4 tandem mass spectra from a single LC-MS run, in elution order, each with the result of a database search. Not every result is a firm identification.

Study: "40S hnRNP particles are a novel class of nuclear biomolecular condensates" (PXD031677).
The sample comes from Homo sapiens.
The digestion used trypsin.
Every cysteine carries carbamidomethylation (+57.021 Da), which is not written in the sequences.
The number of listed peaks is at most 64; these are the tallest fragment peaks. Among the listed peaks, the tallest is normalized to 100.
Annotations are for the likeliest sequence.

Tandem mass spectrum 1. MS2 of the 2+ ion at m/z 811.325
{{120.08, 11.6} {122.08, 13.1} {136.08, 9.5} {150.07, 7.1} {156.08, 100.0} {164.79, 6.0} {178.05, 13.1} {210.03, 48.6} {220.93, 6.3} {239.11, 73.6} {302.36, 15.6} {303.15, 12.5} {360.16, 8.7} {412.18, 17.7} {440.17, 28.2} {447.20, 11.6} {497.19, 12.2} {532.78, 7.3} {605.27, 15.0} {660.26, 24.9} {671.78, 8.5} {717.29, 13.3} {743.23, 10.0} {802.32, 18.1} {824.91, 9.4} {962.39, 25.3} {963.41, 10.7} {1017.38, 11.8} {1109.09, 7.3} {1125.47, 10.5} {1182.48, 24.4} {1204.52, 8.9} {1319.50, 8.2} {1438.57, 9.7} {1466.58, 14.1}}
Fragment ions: 802.32 [b6]
Match: EEEEEREEEEER
Estimated probability: 55%

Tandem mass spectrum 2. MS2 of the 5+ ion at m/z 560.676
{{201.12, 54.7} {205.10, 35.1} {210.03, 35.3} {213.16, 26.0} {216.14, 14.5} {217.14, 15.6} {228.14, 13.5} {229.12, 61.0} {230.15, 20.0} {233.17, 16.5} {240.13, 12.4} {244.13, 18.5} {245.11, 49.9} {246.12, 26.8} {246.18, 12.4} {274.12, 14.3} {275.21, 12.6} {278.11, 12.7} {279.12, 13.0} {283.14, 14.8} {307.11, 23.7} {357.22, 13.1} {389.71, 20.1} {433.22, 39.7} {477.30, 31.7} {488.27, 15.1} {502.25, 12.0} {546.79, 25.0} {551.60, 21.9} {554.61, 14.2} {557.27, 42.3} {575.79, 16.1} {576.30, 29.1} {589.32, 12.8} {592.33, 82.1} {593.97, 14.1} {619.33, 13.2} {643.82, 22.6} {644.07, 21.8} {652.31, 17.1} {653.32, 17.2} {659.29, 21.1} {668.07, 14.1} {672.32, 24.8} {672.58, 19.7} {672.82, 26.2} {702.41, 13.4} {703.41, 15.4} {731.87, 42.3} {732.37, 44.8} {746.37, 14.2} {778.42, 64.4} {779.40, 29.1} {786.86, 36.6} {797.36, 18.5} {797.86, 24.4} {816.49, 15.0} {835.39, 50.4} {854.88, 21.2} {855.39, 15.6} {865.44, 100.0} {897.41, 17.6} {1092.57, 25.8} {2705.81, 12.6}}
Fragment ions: 275.21 [y2]; 477.30 [y4]; 592.33 [y5]; 778.42 [y6]; 389.71 [y6^2]; 865.44 [y7]; 433.22 [y7^2]; 1092.57 [y10]; 546.79 [y10^2]; 229.12 [b2]; 797.86 [b14^2]; 230.15 [y4-18^2]; 201.12 [a2]; 557.27 [prec-17^5]; 228.14 [internal IGG]
Match: IDASKNEEDEGKMFIGGLSWDTTKK
Estimated probability: 90%
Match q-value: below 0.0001 | Protein match: Isoform 2 of Heterogeneous nuclear ribonucleoprotein D0 (HNRNPD, Q14103-2) | Stretches of unproven order: I1-D2, A3-F14, G16-L18

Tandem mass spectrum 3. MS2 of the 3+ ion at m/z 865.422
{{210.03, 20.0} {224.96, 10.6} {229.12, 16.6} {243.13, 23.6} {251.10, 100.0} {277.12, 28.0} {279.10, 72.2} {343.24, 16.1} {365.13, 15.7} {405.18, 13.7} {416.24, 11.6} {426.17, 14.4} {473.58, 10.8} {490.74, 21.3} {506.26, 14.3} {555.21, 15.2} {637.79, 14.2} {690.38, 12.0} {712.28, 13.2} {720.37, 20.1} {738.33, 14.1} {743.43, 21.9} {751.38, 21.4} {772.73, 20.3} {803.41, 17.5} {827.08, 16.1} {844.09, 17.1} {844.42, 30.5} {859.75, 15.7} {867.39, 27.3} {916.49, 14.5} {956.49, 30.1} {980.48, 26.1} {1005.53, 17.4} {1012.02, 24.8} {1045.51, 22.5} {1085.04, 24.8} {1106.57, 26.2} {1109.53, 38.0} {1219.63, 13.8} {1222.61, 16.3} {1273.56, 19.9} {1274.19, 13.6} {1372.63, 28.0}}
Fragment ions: 720.37 [y7]; 867.39 [y8]; 980.48 [y9]; 490.74 [y9^2]; 1109.53 [y10]; 1222.61 [y11]; 956.49 [y17^2]; 1085.04 [y19^2]; 827.08 [y21^3]; 279.10 [b2]; 426.17 [b3]; 555.21 [b4]; 1273.56 [b10]; 1372.63 [b11]; 916.49 [y9-64]; 1012.02 [y18-17^2]; 251.10 [a2]; 844.09 [prec-64^3]; 859.75 [prec-17^3]; 229.12 [internal EV]; 243.13 [internal IE]; 277.12 [internal FE]; 405.18 [internal FEQ]; 844.42 [prec-64^3 13C]
Match: DYFEQYGKIEVIEIM[Oxidation]TDRGSGK
Estimated probability: 90%
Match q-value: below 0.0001 | Stretches of unproven order: Y6-E10, T16-K22

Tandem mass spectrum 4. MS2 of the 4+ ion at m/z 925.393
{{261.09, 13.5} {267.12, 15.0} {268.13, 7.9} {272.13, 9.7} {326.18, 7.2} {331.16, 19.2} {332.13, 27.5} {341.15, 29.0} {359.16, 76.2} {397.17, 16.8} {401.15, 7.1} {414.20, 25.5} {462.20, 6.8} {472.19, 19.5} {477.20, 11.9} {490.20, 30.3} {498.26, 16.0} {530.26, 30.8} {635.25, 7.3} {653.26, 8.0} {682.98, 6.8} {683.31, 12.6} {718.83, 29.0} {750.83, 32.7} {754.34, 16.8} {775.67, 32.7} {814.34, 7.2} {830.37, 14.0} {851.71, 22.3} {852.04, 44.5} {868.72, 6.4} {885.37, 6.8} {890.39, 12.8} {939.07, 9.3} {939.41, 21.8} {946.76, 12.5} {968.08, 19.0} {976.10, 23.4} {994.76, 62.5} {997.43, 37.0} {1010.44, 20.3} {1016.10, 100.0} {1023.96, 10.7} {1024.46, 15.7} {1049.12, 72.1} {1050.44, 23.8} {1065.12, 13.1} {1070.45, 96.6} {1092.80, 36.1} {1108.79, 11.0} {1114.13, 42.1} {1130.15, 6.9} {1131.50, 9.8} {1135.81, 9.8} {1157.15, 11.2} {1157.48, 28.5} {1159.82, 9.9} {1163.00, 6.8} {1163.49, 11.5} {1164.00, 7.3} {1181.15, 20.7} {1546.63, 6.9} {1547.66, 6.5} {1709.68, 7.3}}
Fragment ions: 530.26 [y8^2]; 750.83 [y11^2]; 1023.96 [y15^2]; 682.98 [y15^3]; 1163.00 [y17^2]; 775.67 [y17^3]; 851.71 [y19^3]; 939.07 [y21^3]; 968.08 [y22^3]; 1016.10 [y24^3]; 1070.45 [y25^3]; 1114.13 [y26^3]; 1157.15 [y27^3]; 359.16 [b4]; 490.20 [b5]; 653.26 [b6]; 326.18 [y3-17]; 498.26 [y8-64^2]; 718.83 [y11-64^2]; 341.15 [b4-18]; 472.19 [b5-18]; 635.25 [b6-18]; 331.16 [a4]; 462.20 [a5]; 261.09 [internal EM]; 272.13 [internal AAE]; 332.13 [internal AEM]; 683.31 [y15^3 13C]; 852.04 [y19^3 13C]; 939.41 [y21^3 13C]; 1024.46 [y15^2 13C]; 1157.48 [y27^3 13C]
Match: SAAEMYGSSFDLDYDFQRDYYDRM[Oxidation]YSYPAR
Estimated probability: 90%
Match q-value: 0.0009 | Protein match: Isoform C1 of Heterogeneous nuclear ribonucleoproteins C1/C2 (HNRNPC, P07910-2) | Stretches of unproven order: S1-A3, G7-S8, F10-D11, L12-D13, Y14-D15, F16-D19, Y20-D22, R23-R30